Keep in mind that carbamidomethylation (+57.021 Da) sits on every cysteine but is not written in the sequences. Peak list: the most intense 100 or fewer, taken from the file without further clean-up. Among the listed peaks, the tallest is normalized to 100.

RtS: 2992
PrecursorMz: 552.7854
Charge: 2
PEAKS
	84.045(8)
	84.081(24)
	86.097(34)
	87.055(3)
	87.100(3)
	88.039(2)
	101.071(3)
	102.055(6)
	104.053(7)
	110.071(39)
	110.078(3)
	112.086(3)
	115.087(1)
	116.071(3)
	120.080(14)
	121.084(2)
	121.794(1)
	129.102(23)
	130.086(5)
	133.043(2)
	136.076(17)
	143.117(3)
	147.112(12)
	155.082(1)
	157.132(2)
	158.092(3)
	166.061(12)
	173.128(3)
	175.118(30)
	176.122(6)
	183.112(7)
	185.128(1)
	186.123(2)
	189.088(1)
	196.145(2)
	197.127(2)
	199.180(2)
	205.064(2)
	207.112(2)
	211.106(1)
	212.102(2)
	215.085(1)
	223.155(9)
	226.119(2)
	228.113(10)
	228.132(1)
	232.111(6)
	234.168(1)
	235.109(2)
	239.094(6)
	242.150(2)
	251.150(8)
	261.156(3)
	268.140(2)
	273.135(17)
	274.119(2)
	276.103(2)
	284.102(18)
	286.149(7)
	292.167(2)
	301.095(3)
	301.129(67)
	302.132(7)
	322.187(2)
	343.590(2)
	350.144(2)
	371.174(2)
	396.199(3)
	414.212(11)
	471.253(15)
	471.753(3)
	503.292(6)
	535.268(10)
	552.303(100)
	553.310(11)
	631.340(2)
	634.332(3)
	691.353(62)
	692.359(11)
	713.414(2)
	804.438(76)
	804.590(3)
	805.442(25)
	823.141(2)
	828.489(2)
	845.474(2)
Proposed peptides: {"YHLGMSIQR": "99%"}
PTMs: none | Elemental formula: C48H77N15O13S | Theoretical neutral mass: 1103.5546 Da | Precursor mass error: +1.5 ppm | Matched intensity: 58% | From protein: oxoglutarate dehydrogenase (succinyl-transferring) (MEDL_47223, A0A8S3TLU8) | Protein positions: 103-111 | Measured neutral mass: 1103.556 Da | Order not shown by the fragments: S6-Q8
Annotation:
- y7, 804.44
- b2, 301.13
- y6, 691.35
- imm. H, 110.07
- imm. L/I, 86.10
- y1, 175.12
- y7 isotope, 805.44
- a2, 273.14
- imm. Y, 136.08
- y8 2+, 471.25
- y6 isotope, 692.36
- b3, 414.21
- int HL-CO, 223.16
- int HL, 251.15
- imm. Q-NH3, 84.05
- imm. M, 104.05
- y2-NH3, 286.15
- b2 isotope, 302.13
- y4, 503.29
- y1 isotope, 176.12
- y5, 634.33
- imm. Q, 101.07
- imm. L/I isotope, 87.10
- imm. R-NH3, 112.09
- y1-NH3, 158.09
- y8 2+ isotope, 471.75
- b3-H2O, 396.20
- int GMS, 276.10
- int IQ, 242.15

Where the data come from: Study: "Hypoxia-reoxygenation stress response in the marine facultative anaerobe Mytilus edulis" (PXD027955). This one is from Mytilus edulis. Digestive gland mitochondria; Pro-Q Diamond phosphoprotein enrichment; short SDS-PAGE, in-gel reduction, alkylation, trypsin digestion, StageTip cleanup; nano-LC reversed phase ESI-MS/MS on Q Exactive Plus, label-free. The sample was digested using trypsin.